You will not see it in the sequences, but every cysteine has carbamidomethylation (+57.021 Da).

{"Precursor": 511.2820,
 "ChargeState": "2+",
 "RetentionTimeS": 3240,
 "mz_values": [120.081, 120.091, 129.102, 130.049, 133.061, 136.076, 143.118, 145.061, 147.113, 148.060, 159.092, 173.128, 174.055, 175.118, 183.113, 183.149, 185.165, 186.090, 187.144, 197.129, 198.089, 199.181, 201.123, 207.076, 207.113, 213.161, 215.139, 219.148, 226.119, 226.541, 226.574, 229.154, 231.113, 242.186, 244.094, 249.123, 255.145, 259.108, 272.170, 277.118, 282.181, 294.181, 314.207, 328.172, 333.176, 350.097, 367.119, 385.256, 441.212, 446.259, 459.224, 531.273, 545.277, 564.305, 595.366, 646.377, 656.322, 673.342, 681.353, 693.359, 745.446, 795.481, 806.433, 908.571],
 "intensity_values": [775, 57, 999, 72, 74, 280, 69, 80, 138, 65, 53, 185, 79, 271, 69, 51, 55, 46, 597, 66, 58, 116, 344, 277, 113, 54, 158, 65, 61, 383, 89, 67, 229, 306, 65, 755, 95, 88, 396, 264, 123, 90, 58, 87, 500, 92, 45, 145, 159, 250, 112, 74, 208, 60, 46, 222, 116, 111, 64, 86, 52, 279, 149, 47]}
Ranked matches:
- EFVTVIKGE	confident
Modified residues: none | Theoretical neutral mass: 1020.5492 Da | Share of listed intensity explained: 29% | Backbone bonds with an ion: 5 of 8 | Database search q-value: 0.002 | From protein: Branched-chain amino acid ABC transporter substrate-binding protein (CBS1_07660, A0ABX5QSW6) | Protein positions: 365-373 | Organism: Fervidobacterium changbaicum | Order taken from the database: E1-F2, T4-V5, K7-G8
Assigned peaks: 120.081 is F immonium, 130.049 is y1-H2O, 148.060 is y1, 249.123 is a2, 259.108 is b2-H2O, 277.118 is b2, 314.207 is internal TVI, 333.176 is y3, 446.259 is y4, 459.224 is b4-H2O, 646.377 is y6, 745.446 is y7

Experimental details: The sample was obtained from Fervidobacterium changbaicum. Sample conditions: strain: CBS-1; genome: CP026721. Protease: trypsin. Instrument used: Orbitrap Exploris 480.